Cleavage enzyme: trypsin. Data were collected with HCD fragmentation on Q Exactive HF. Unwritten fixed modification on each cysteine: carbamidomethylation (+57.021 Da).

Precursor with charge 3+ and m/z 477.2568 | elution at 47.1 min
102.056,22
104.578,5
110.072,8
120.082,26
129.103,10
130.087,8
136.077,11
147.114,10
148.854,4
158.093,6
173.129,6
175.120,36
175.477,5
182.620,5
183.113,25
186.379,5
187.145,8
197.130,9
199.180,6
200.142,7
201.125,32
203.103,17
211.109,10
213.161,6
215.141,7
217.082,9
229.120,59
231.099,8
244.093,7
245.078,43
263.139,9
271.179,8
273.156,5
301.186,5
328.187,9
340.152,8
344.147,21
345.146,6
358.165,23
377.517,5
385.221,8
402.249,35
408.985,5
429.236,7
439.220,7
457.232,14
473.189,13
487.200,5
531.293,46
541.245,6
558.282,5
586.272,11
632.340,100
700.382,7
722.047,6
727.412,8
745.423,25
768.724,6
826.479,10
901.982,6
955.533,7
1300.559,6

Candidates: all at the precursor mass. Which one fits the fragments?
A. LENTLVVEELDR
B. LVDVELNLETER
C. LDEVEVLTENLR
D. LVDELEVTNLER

Option C, LDEVEVLTENLR.

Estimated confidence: 99%
Assignments:
- immonium E, 102.06
- y1-NH3, 158.09
- y1, 175.12
- internal-LT-CO, 187.15
- internal-LT-H2O, 197.13
- a2, 201.13
- internal-TE-CO, 203.10
- b2-H2O, 211.11
- internal-VL, 213.16
- internal-LT, 215.14
- internal-DE-CO, 217.08
- b2, 229.12
- internal-TE, 231.10
- internal-EN, 244.09
- internal-DE, 245.08
- y2-NH3, 271.18
- internal-VEV, 328.19
- b3-H2O, 340.15
- internal-DEV, 344.15
- b3, 358.17
- y3-NH3, 385.22
- y3, 402.25
- a4, 429.24
- b4-H2O, 439.22
- b4, 457.23
- internal-DEVE, 473.19
- y4, 531.29
- a5, 558.28
- b5, 586.27
- y5, 632.34
- y6-H2O, 727.41
- y6, 745.42
- y7-H2O, 826.48
- y8-H2O, 955.53